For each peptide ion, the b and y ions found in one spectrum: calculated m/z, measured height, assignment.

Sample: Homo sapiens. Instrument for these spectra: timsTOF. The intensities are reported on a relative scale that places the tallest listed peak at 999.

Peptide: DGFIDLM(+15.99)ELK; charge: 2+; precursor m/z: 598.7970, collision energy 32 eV
* picco 764.39: 999 "y6"
* picco 320.12: 804 "b3"
* picco 877.47: 779 "y7"
* picco 536.27: 715 "y4"
* picco 649.36: 682 "y5"
* picco 548.24: 560 "b5"

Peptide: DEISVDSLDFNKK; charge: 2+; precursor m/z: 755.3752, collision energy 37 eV
* picco 1121.50: 999 "b10"
* picco 764.43: 831 "y6"
* picco 544.26: 703 "b5"
* picco 275.21: 647 "y2"
* picco 1152.59: 639 "y10"
* picco 389.25: 631 "y3"
* picco 659.29: 616 "b6"
* picco 245.08: 591 "b2"
* picco 1065.56: 567 "y9"
* picco 536.32: 464 "y4"
* picco 851.46: 464 "y7"
* picco 651.35: 431 "y5"
* picco 358.16: 400 "b3"
* picco 966.49: 360 "y8"
* picco 1265.67: 344 "y11"
* picco 445.19: 264 "b4"

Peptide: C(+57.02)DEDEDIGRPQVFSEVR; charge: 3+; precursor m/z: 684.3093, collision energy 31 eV
* picco 587.82: 999 "y10++"
* picco 823.91: 882 "y14++"
* picco 405.11: 712 "b3"
* picco 766.40: 675 "y13++"
* picco 701.88: 638 "y12++"
* picco 274.19: 627 "y2"
* picco 520.13: 510 "b4"
* picco 490.26: 500 "y4"
* picco 559.31: 494 "y9++"
* picco 649.18: 457 "b5"
* picco 736.40: 452 "y6"
* picco 276.06: 446 "b2"
* picco 644.36: 399 "y11++"
* picco 945.95: 399 "y16++"
* picco 545.71: 361 "b9++"
* picco 961.51: 330 "y8"
* picco 781.33: 324 "b13++"
* picco 877.29: 324 "b7"
* picco 864.46: 292 "y7"
* picco 888.43: 287 "y15++"
* picco 1090.41: 276 "b9"
* picco 637.33: 239 "y5"
* picco 764.20: 186 "b6"

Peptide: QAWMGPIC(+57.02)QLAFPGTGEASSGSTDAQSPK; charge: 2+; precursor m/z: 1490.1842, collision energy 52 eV
* picco 574.24: 999 "b5"
* picco 671.30: 620 "b6"
* picco 833.40: 462 "y8"
* picco 944.41: 444 "b8"
* picco 1576.71: 296 "y17"
* picco 1403.66: 240 "b12"

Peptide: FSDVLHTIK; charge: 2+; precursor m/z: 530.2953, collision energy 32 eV
* picco 361.24: 999 "y3"
* picco 611.39: 952 "y5"
* picco 562.29: 771 "b5"
* picco 260.20: 738 "y2"
* picco 350.13: 677 "b3"
* picco 800.39: 590 "b7"
* picco 912.51: 537 "y8"
* picco 710.46: 516 "y6"
* picco 498.30: 476 "y4"
* picco 825.48: 389 "y7"
* picco 913.48: 369 "b8"
* picco 699.35: 349 "b6"

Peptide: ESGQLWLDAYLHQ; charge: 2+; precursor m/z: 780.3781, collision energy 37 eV
* picco 402.16: 999 "b4"
* picco 859.43: 759 "y7"
* picco 631.32: 651 "y5"
* picco 560.28: 645 "y4"
* picco 1045.51: 645 "y8"
* picco 701.33: 538 "b6"
* picco 746.35: 531 "y6"
* picco 814.41: 512 "b7"
* picco 1276.62: 493 "b11"
* picco 284.14: 461 "y2"
* picco 929.44: 449 "b8"
* picco 515.25: 341 "b5"
* picco 1343.67: 285 "y11"
* picco 1000.47: 247 "b9"
* picco 397.22: 221 "y3"
* picco 1413.68: 209 "b12"
* picco 1158.59: 190 "y9"

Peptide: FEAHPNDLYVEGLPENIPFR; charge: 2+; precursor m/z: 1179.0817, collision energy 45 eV
* picco 485.21: 999 "b4"
* picco 419.24: 563 "y3"
* picco 1171.61: 416 "y10"
* picco 1042.57: 372 "y9"
* picco 775.41: 362 "y6"
* picco 532.32: 343 "y4"
* picco 1546.83: 333 "y13"
* picco 924.42: 255 "b8"
* picco 1315.60: 245 "b11"
* picco 1087.48: 235 "b9"
* picco 1186.55: 220 "b10"
* picco 811.34: 215 "b7"
* picco 872.46: 196 "y7"
* picco 1270.68: 196 "y11"
* picco 1433.74: 166 "y12"

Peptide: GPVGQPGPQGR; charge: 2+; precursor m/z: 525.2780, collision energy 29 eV
* picco 611.33: 999 "y6"
* picco 254.15: 648 "b3"
* picco 739.38: 644 "y7"
* picco 536.28: 570 "b6"
* picco 796.41: 557 "y8"
* picco 514.27: 526 "y5"
* picco 895.47: 521 "y9"
* picco 457.25: 403 "y4"
* picco 593.30: 390 "b7"
* picco 439.23: 329 "b5"

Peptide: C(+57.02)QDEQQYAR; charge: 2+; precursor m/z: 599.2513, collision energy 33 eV
* picco 909.41: 999 "y7"
* picco 409.22: 508 "y3"
* picco 794.38: 351 "y6"
* picco 665.34: 321 "y5"
* picco 537.28: 273 "y4"
* picco 289.10: 251 "b2"
* picco 246.16: 249 "y2"
* picco 533.17: 132 "b4"
* picco 404.12: 129 "b3"
* picco 1037.46: 120 "y8"
* picco 661.22: 89 "b5"
* picco 1023.38: 62 "b8"
* picco 789.28: 59 "b6"
* picco 952.35: 36 "b7"

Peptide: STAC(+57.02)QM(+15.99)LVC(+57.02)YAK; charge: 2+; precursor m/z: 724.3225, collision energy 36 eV
* picco 541.24: 999 "y4"
* picco 640.31: 928 "y5"
* picco 900.43: 739 "y7"
* picco 381.21: 708 "y3"
* picco 808.33: 708 "b7"
* picco 695.25: 661 "b6"
* picco 1028.49: 637 "y8"
* picco 420.15: 621 "b4"
* picco 1259.56: 590 "y10"
* picco 753.40: 393 "y6"
* picco 1188.52: 385 "y9"

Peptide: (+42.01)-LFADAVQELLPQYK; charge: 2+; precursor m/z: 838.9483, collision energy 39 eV
* picco 535.29: 999 "y4"
* picco 659.34: 366 "b6"
* picco 560.27: 334 "b5"
* picco 489.23: 284 "b4"
* picco 1018.56: 164 "y8"
* picco 1029.53: 135 "b9"
* picco 310.18: 126 "y2"
* picco 890.50: 124 "y7"
* picco 761.46: 123 "y6"
* picco 438.23: 119 "y3"
* picco 1117.63: 111 "y9"
* picco 787.40: 96 "b7"
* picco 1142.61: 86 "b10"
* picco 303.17: 81 "b2"
* picco 916.44: 76 "b8"
* picco 648.37: 73 "y5"
* picco 374.21: 71 "b3"
* picco 1188.66: 61 "y10"
* picco 1521.79: 44 "y13"
* picco 1303.69: 43 "y11"
* picco 1374.73: 36 "y12"